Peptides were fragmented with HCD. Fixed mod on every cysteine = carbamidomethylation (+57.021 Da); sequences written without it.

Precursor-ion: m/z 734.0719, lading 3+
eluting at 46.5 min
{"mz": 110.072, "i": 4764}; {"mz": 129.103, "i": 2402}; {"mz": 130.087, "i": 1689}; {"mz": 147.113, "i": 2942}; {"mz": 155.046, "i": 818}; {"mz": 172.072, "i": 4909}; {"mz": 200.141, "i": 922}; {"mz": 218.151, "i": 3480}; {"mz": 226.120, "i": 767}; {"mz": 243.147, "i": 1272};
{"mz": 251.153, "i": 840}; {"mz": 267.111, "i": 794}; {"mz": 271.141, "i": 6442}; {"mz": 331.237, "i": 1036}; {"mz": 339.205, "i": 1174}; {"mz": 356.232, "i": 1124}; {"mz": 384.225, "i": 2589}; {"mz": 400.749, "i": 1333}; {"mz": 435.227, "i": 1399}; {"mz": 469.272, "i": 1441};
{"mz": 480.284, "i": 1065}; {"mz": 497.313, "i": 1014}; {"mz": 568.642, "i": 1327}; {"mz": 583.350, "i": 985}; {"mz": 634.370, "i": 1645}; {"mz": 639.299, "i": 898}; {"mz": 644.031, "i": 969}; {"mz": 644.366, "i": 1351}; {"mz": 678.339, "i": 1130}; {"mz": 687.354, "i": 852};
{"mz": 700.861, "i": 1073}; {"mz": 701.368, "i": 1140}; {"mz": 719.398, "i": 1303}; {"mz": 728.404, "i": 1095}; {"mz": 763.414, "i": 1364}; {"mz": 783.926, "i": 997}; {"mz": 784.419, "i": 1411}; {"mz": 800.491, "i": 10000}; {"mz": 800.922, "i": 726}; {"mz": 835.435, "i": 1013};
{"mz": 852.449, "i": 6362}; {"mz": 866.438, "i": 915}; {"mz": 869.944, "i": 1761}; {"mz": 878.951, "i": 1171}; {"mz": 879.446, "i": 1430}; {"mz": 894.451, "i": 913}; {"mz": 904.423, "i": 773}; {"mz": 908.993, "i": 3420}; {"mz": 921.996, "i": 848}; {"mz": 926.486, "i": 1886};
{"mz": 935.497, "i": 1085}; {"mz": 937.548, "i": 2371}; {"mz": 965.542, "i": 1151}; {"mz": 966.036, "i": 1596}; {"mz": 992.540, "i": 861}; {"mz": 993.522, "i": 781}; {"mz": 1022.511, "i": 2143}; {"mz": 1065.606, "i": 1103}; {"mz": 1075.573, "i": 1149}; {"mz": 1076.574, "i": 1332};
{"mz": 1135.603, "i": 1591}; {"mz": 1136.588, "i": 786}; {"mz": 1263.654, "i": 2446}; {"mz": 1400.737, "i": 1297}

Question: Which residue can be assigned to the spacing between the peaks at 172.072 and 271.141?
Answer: Gap: 99.069 | Match: valine (V) | Residue mass: 99.068

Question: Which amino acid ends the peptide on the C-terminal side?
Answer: Lysine [K].

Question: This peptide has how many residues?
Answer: Its length is 20 residues.

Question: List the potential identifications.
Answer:
* GNVLLHEMQIQHPTASLIAK, probability 0.99

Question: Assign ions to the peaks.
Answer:
  110.07 immonium H
  129.10 y(1)-H2O
  130.09 y(1)-NH3
  147.11 y(1)
  155.05 b(2)-NH3
  172.07 b(2)
  200.14 y(2)-H2O
  218.15 y(2)
  243.15 a(3)
  251.15 LH internal
  267.11 HE internal
  271.14 b(3)
  331.24 y(3)
  356.23 a(4)
  384.23 b(4)
  400.75 y(8)++
  469.27 y(9)++
  480.28 b(5)-NH3
  497.31 b(5)
  583.35 PTASLI internal
  634.37 b(6)
  644.03 y(17)+++
  644.37 y(17)+++ M+1
  700.86 b(12)++
  701.37 b(12)++ M+1
  719.40 y(13)++
  728.40 precursor-NH3+++
  763.41 b(7)
  783.93 y(14)++
  800.49 y(8)
  835.44 b(15)++
  852.45 y(15)++
  869.94 b(16)-H2O++
  878.95 b(16)++
  879.45 b(16)++ M+1
  894.45 b(8)
  908.99 y(16)++
  926.49 b(17)-H2O++
  935.50 b(17)++
  937.55 y(9)
  965.54 y(17)++
  966.04 y(17)++ M+1
  1022.51 b(9)
  1065.61 y(10)
  1135.60 b(10)
  1263.65 b(11)
  1400.74 b(12)